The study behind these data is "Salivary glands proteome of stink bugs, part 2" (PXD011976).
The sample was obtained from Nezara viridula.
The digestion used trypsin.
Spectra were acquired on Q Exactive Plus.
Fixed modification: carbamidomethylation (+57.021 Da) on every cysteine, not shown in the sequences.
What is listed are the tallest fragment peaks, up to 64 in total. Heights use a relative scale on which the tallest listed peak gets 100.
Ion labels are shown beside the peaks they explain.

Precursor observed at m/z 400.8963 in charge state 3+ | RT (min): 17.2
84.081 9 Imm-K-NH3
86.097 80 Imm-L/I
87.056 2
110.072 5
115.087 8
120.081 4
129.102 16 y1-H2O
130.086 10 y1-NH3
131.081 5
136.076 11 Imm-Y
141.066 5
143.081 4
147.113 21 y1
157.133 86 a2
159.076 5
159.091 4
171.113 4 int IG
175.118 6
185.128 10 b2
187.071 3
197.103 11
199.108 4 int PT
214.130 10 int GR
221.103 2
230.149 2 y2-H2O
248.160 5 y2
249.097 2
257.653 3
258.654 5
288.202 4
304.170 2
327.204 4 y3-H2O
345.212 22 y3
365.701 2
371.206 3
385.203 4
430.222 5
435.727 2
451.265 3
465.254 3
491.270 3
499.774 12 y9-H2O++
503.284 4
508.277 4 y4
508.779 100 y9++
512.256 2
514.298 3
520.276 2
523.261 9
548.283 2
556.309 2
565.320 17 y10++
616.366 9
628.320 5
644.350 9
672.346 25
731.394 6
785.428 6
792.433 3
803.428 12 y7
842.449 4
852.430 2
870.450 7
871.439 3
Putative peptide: AIGRPPTYPTK
How sure: 0.99
Alternative assignments: none
Monoisotopic mass: 1199.6663 Da | Share of listed intensity explained: 68% | Backbone bonds with an ion: 7 of 10 | Protein: Eukaryotic translation initiation factor 5 (NEZAVI_LOCUS10206, A0A9P0HFR4) | Protein's organism: Nezara viridula | Measured neutral mass: 1199.667 Da | Order not fixed by the main ion series: G3-R4, P5-T7